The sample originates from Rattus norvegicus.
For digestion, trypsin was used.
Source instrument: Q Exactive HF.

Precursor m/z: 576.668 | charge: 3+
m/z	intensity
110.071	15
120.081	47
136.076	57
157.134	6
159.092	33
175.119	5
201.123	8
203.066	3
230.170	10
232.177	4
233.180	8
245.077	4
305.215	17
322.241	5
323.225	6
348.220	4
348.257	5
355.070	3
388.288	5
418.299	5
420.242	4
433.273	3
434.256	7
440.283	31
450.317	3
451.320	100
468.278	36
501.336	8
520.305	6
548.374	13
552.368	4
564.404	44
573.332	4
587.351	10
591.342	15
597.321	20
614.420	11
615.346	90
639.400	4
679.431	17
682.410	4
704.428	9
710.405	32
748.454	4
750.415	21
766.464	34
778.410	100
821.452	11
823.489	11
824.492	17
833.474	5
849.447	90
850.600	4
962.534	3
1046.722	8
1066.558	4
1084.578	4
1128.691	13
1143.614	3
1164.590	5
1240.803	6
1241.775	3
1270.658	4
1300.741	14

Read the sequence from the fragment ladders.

The precursor sits at m/z 576.668 with charge 3+, so the neutral mass is 1726.982 Da.

Starting from water plus a proton (19.018), the y series reads from the C-terminus:
y1 451.320: +432.302 = K(+304.21)
y2 564.404: +113.084 = L/I
y3 679.431: +115.027 = D
y4 766.464: +87.033 = S
MH+ - last y ion: 961.53 = an unassigned stretch

b series, N-terminal end first, starting from the mass of a proton (1.007):
b1 468.278: +467.271 = Y with the terminal +304.21
b2 615.346: +147.068 = F
b3 778.410: +163.064 = Y
b4 849.447: +71.037 = A
b5 962.534: +113.087 = L/I
b7 1164.590: +202.056 = a gap that fits D + S (order open)
Gap between the last b ion and the whole peptide (MH+, less water): 545.39 = a gap that fits K(+304.21) + L/I (order open)

Matched to [TMTpro]-YFYAISDIK[TMTpro], 1726.979 Da calc. These steps cannot tell L from I.

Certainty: confident, 99%
Ions assigned:
- 120.08: imm F
- 136.08: imm Y
- 201.12: int. IS
- 203.07: int. SD
- 305.22: tag ion
- 451.32: y(1)+
- 468.28: b(1)+
- 564.40: y(2)+
- 587.35: a(2)+
- 615.35: b(2)+
- 679.43: y(3)+
- 748.45: y(4)-H2O+
- 750.42: a(3)+
- 766.46: y(4)+
- 778.41: b(3)+
- 821.45: a(4)+
- 849.45: b(4)+
- 962.53: b(5)+
- 1164.59: b(7)+